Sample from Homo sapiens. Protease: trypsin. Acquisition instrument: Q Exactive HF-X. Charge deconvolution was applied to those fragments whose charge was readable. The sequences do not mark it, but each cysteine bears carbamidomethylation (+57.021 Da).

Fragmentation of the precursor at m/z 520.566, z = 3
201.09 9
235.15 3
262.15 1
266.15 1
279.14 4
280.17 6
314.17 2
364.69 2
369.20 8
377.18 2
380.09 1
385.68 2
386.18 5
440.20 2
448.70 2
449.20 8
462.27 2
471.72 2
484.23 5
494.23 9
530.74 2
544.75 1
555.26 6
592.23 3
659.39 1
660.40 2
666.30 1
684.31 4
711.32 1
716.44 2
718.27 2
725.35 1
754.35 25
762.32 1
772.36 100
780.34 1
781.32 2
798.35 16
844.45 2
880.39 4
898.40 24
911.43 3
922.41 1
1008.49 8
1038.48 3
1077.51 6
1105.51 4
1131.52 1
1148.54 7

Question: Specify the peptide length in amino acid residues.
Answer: It contains 14 residues.

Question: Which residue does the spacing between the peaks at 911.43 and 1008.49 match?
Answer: Gap 97.06: proline (P), residue mass 97.05.

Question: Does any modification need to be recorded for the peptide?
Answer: Yes, as follows: phosphorylation on S5.

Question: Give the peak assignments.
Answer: y(3) at 369.20 | y(4) at 484.23 | y(5) at 555.26 | y(6) at 684.31 | y(7) at 798.35 | y(8) at 911.43 | y(9) at 1008.49 | b(2) at 201.09 | b(3) at 314.17 | y(6)-18 at 666.30 | y(7)-18 at 780.34 | y(7)-17 at 781.32 | y(10)-98 at 1077.51 | y(11)-98 at 1148.54

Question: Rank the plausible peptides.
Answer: AELAS(ph)PLNEADGHR, 99%

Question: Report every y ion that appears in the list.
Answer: y3, y4, y5, y6, y7, y8 and y9.

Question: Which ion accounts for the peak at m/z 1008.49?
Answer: The peak at m/z 1008.49 is y(9): the last 9 residues (PLNEADGHR), charge 1+.

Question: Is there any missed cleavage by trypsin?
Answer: There are none.